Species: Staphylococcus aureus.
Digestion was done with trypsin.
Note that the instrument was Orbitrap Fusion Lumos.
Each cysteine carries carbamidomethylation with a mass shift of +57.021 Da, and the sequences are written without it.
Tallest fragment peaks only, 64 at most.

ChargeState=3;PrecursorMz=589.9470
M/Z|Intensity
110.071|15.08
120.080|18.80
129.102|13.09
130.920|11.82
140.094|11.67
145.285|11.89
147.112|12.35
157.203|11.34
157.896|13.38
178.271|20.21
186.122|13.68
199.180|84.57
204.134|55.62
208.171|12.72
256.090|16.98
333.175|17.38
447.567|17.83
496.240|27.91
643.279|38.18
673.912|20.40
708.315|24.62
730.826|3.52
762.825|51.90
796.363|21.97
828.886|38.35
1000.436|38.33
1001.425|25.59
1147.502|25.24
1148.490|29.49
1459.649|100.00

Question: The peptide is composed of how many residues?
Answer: It has 14 residues.

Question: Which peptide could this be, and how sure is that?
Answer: LLQEHFEVEM(ox)YEGK
Certainty: confident, 99%
Lower-ranked matches: n/a

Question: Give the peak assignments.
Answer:
147.11 y1
204.13 y2
333.18 y3
496.24 y4
643.28 y5
1000.44 y8
1147.50 y9
129.10 y1-H2O
186.12 y2-H2O
708.32 y6-CH4SO
762.83 y12-NH3 2+
199.18 a2
110.07 H immonium
120.08 F immonium

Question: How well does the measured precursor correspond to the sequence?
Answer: Against the calculated m/z of 589.9468, the error is +0.4 ppm.

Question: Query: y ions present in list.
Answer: y1, y2, y3, y4, y5, y8 and y9.

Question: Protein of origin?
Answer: Putative 2-hydroxyacid dehydrogenase SAV2305 (SAV2305, Q99RW8), residues 17 to 30.